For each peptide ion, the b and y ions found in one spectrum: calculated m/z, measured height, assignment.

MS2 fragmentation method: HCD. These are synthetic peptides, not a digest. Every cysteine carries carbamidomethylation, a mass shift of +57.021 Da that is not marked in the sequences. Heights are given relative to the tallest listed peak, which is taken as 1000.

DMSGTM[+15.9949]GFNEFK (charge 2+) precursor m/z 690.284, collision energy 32
147.113=825 [y1];
247.075=900 [b2];
294.181=731 [y2];
423.224=99 [y3];
537.267=466 [y4];
684.335=147 [y5];
741.357=1000 [y6];
888.392=604 [y7];
1046.461=534 [y9];
1133.493=548 [y10]

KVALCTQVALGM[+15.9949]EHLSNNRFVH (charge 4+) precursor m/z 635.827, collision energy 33
156.077=1000 [y1];
228.171=48 [b2];
255.145=60 [y2];
286.665=37 [b5++];
299.208=84 [b3];
337.189=49 [b6++];
375.197=7 [y9+++];
401.218=75 [b7++];
402.214=30 [y3];
412.292=172 [b4];
437.220=29 [y7++];
450.752=33 [b8++];
467.223=22 [y11+++];
486.230=52 [y12+++];
493.762=35 [y8++];
523.925=55 [y13+++];
547.604=40 [y14+++];
558.315=20 [y4];
562.291=144 [y9++];
572.323=169 [b5];
623.313=7 [y16+++];
626.813=71 [y10++];
673.370=134 [b6];
700.330=50 [y11++];
728.841=336 [y12++];
785.383=236 [y13++];
786.401=134 [y6];
801.429=313 [b7];
820.902=329 [y14++];
870.436=146 [y15++];
873.433=191 [y7];
900.497=69 [b8];
934.465=22 [y16++];
971.534=60 [b9];
986.517=110 [y8];
1123.576=52 [y9];
1252.618=14 [y10]

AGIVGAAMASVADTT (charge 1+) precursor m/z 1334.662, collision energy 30
242.150=146 [b3];
341.218=128 [b4];
398.240=156 [b5];
469.277=492 [b6];
540.314=1000 [b7];
671.354=911 [b8];
742.392=523 [b9];
829.424=253 [b10]

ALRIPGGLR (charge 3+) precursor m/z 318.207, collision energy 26
144.605=5 [y2++];
171.118=57 [b3++];
173.116=4 [y3++];
175.119=107 [y1];
185.128=31 [b2];
227.660=14 [b4++];
250.153=297 [y5++];
276.187=21 [b5++];
288.203=23 [y2];
304.698=11 [b6++];
333.208=2 [b7++];
341.230=455 [b3];
345.224=163 [y3];
384.746=815 [y7++];
402.246=690 [y4];
441.288=1000 [y8++];
454.314=360 [b4];
499.299=429 [y5];
608.388=9 [b6];
612.383=39 [y6];
665.409=5 [b7]

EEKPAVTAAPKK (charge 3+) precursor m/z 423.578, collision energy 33
147.113=108 [y1];
186.634=47 [y3++];
222.152=53 [y4++];
257.671=37 [y5++];
259.092=23 [b2];
275.208=143 [y2];
308.195=146 [y6++];
357.729=10 [y7++];
372.261=1000 [y3];
387.187=19 [b3];
441.774=48 [y9++];
443.298=495 [y4];
505.821=29 [y10++];
514.335=485 [y5];
555.277=110 [b5];
561.811=10 [b11++];
615.382=512 [y6];
654.346=76 [b6];
714.451=31 [y7];
755.393=15 [b7];
785.488=16 [y8];
826.430=11 [b8];
882.541=28 [y9];
897.468=4 [b9]

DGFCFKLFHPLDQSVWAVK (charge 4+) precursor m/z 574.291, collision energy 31
147.113=243 [y1];
159.113=49 [y3++];
173.056=90 [b2];
246.181=279 [y2];
252.152=77 [y4++];
301.687=27 [y5++];
317.218=300 [y3];
320.124=56 [b3];
417.199=10 [b10+++];
480.155=43 [b4];
503.298=1000 [y4];
535.922=8 [b13+++];
564.933=7 [b14+++];
571.814=124 [y10++];
576.768=66 [b9++];
602.366=170 [y5];
625.295=12 [b10++];
627.223=12 [b5];
640.343=26 [y11++];
659.013=60 [y16+++];
681.837=87 [b11++];
689.398=140 [y6];
708.036=73 [y17+++];
713.878=10 [y12++];
727.043=57 [y18+++];
739.350=261 [b12++];
770.420=31 [y13++];
803.380=147 [b13++];
817.457=26 [y7];
846.896=118 [b14++];
868.402=27 [b7];
896.430=10 [b15++];
908.001=31 [y15++];
932.484=69 [y8];
1015.471=37 [b8];
1142.620=43 [y10];
1152.530=117 [b9]

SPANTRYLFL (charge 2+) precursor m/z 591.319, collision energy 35
132.102=219 [y1];
185.092=529 [b2];
256.129=195 [b3];
279.170=498 [y2];
314.164=99 [b6++];
370.172=54 [b4];
395.696=231 [b7++];
452.238=101 [b8++];
471.220=18 [b5];
525.772=24 [b9++];
547.803=183 [y9++];
627.321=246 [b6];
711.419=111 [y5];
790.384=393 [b7];
812.466=292 [y6];
903.468=575 [b8];
926.509=744 [y7];
997.547=1000 [y8];
1050.537=132 [b9];
1094.599=61 [y9]

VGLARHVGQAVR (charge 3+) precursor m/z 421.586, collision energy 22
157.097=61 [b2];
175.119=22 [y1];
237.145=6 [y4++];
249.163=2 [b5++];
270.181=14 [b3];
274.187=7 [y2];
315.190=59 [y6++];
317.693=78 [b6++];
341.218=2 [b4];
345.224=33 [y3];
367.227=125 [b7++];
383.720=10 [y7++];
395.738=45 [b8++];
459.767=33 [b9++];
461.770=42 [y8++];
473.283=43 [y4];
495.286=25 [b10++];
497.289=240 [y9++];
530.305=202 [y5];
544.820=12 [b11++];
553.831=285 [y10++];
582.341=1000 [y11++];
629.373=28 [y6];
634.378=96 [b6];
733.447=3 [b7];
766.432=3 [y7];
790.468=3 [b8]

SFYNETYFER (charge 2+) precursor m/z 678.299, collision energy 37
175.119=509 [y1];
235.108=446 [b2];
304.162=152 [y2];
398.171=52 [b3];
451.230=286 [y3];
614.293=455 [y4];
641.257=14 [b5];
715.341=769 [y5];
844.384=571 [y6];
905.368=8 [b7];
958.427=1000 [y7];
1121.490=858 [y8]

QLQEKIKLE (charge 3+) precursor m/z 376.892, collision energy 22
148.060=1000 [y1];
242.150=151 [b2];
251.665=82 [y4++];
261.145=299 [y2];
315.713=347 [y5++];
380.234=668 [y6++];
389.239=593 [y3];
444.263=704 [y7++];
491.308=168 [b8++];
500.806=675 [y8++];
502.324=495 [y4];
630.419=96 [y5];
759.461=126 [y6]